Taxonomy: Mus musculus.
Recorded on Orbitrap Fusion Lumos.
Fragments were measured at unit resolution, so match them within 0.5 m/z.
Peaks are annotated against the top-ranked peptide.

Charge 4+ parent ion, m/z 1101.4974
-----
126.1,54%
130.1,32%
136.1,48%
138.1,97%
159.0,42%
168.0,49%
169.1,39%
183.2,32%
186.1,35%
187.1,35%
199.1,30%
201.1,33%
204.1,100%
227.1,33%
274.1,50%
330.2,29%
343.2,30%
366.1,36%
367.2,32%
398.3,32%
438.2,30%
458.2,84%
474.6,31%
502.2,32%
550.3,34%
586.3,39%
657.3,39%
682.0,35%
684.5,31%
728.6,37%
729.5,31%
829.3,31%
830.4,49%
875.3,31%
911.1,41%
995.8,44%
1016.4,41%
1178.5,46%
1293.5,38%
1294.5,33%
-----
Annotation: nothing assigned
Candidate: unidentified
Neutral mass: 4401.960 Da